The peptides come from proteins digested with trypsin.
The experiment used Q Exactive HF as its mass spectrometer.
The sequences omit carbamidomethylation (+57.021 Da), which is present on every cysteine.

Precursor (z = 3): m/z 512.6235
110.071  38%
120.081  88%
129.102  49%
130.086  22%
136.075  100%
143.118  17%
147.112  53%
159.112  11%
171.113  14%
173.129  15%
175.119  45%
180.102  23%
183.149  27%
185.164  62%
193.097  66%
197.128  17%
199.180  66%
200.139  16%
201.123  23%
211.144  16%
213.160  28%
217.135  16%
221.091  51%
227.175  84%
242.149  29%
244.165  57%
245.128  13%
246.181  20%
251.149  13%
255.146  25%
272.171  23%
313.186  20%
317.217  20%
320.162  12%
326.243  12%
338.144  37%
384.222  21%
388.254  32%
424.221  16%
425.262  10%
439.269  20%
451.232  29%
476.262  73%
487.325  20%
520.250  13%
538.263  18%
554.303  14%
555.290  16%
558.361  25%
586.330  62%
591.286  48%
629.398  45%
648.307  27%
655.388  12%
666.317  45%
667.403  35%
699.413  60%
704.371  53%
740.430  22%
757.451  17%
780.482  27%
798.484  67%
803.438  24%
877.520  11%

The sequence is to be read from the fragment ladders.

The precursor is at m/z 512.6235, its charge is 3+, and its neutral mass is 1534.849 Da.

y-ion series, C-terminus onward, starting at 19.018 (water plus a proton):
y1 147.112: +128.094 = K
y2 246.181: +99.069 = V
y3 317.217: +71.036 = A
y4 388.254: +71.037 = A
y5 487.325: +99.071 = V
y6 558.361: +71.036 = A
y7 629.398: +71.037 = A
y8 757.451: +128.053 = Q
Last y ion to MH+: 778.40 = a gap that this step does not resolve

b-ion ladder, read starting at the N-terminus, from a single proton (1.007):
b? 338.144: +337.137 = a gap that this step does not resolve
b? 451.232: +113.088 = L/I
b? 538.263: +87.031 = S
b? 666.317: +128.054 = Q

Joining the ladders at b 666.317 and y 757.451: 113.10 = L/I

So far the sequence reads (337.137 Da)LSQLQAAVAAVK, with masses in place of the unread parts. L stands for leucine or isoleucine, which have the same mass.

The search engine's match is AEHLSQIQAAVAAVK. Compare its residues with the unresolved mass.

The gap of 337.137 is AEH, calculated 337.139.
The whole peptide comes to 1534.847 Da, against 1534.849 measured.

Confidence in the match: 0.99
Fragment assignments: 110.07 = immonium H, 129.10 = y1-H2O, 130.09 = y1-NH3, 147.11 = y1, 159.11 = y3++, 242.15 = AAV internal, 244.17 = y5++, 246.18 = y2, 313.19 = IQA internal, 317.22 = y3, 338.14 = b3, 384.22 = IQAA internal, 388.25 = y4, 451.23 = b4, 487.33 = y5, 520.25 = b5-H2O, 538.26 = b5, 558.36 = y6, 629.40 = y7, 648.31 = b6-H2O, 666.32 = b6, 740.43 = y8-NH3, 757.45 = y8